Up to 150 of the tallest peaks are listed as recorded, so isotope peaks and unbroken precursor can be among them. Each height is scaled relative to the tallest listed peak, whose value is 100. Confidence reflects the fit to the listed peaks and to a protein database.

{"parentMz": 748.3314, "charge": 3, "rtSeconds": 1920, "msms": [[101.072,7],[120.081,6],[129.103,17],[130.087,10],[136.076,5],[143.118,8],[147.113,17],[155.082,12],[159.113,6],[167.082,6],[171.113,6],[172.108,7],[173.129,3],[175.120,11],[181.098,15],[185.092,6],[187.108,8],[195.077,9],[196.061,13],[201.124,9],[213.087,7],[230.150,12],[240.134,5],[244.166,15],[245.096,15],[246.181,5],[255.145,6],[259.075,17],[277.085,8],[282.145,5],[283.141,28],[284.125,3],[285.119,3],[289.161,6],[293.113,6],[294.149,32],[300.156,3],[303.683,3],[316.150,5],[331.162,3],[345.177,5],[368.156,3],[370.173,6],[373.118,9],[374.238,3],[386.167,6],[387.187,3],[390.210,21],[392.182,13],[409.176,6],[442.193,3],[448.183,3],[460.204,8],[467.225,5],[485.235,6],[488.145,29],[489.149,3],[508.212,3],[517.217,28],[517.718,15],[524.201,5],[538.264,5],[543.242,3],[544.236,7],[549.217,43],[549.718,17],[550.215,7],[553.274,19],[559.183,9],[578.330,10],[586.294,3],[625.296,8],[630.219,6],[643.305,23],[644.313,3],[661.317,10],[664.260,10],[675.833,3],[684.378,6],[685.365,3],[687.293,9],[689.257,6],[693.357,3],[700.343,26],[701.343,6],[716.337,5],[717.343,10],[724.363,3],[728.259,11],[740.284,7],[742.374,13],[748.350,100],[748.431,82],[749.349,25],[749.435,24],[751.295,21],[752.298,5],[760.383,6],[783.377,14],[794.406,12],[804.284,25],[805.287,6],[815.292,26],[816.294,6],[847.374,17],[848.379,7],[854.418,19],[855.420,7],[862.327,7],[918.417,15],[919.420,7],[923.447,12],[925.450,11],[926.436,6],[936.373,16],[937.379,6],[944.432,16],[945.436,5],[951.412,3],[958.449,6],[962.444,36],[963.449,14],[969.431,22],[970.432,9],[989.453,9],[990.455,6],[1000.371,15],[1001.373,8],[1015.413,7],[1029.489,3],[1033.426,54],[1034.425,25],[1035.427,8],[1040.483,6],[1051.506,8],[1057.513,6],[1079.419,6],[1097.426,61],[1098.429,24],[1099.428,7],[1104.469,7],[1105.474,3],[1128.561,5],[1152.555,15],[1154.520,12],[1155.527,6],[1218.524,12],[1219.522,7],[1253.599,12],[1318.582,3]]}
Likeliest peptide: VSGSATGTVSDLAPGQSGM(+15.99)DDM(+15.99)K - 99%
PTMs: oxidation on M19 and oxidation on M22
Formula: C88H147N25O39S2
Monoisotopic mass: 2241.9729 Da
Precursor mass error: -0.3 ppm
Backbone bonds with an ion: 13 of 22
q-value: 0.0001
Protein: Pre-mRNA-splicing factor SYF1 (XAB2, Q9HCS7)
Location: 748-770
Fragment annotation: 101.072 Q immonium; 129.103 y1-H2O; 130.087 y1-NH3; 147.113 y1; 159.113 a2; 187.108 b2; 230.150 y2-CH4SO; 283.141 int(PGQ); 294.149 y2; 300.156 int(DLA); 316.150 int(SDL); 331.162 b4; 345.177 y3-CH4SO; 370.173 int(PGQS); 387.187 int(SDLA); 409.176 y3; 460.204 y4-CH4SO; 485.235 b6-H2O; 517.217 y10-CH4SO++; 517.718 y10-CH4SO++ iso1; 524.201 y4; 549.217 y10++; 549.718 y10++ iso1; 550.215 y10++ iso2; 643.305 b8-H2O; 644.313 b8-H2O iso1; 661.317 b8; 664.260 y6-CH4SO; 728.259 y6; 742.374 b9-H2O; 751.295 y7-CH4SO; 752.298 y7-CH4SO iso1; 760.383 b9; 815.292 y7; 816.294 y7 iso1; 936.373 y9-CH4SO; 937.379 y9-CH4SO iso1; 944.432 b11-H2O; 945.436 b11-H2O iso1; 962.444 b11; 963.449 b11 iso1; 1000.371 y9; 1001.373 y9 iso1; 1033.426 y10-CH4SO; 1034.425 y10-CH4SO iso1; 1035.427 y10-CH4SO iso2; 1057.513 b12-H2O; 1079.419 y10-H2O; 1097.426 y10; 1098.429 y10 iso1; 1099.428 y10 iso2; 1104.469 y11-CH4SO; 1105.474 y11-CH4SO iso1; 1128.561 b13-H2O
Further peaks fit a co-eluting peptide: EM(+15.99)NDAAM(+15.99)FYTNR/2 at m/z 747.80, with 175.120 y1; 277.085 b2; 289.161 y2; 390.210 y3; 553.274 y4; 700.343 y5; 847.374 y6; 918.417 y7; 989.453 y8; 1218.524 y10

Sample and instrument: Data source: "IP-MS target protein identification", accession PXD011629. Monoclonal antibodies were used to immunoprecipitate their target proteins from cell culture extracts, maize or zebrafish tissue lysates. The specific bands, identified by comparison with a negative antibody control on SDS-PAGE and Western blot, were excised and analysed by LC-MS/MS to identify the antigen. Recorded for this sample: material: SDS-PAGE gel band of immunoprecipitate; treatment: immunoprecipitation with monoclonal antibody; extract: antibody pull-down, in-gel digest. Proteolysis was carried out with trypsin. Precursors were fragmented using HCD.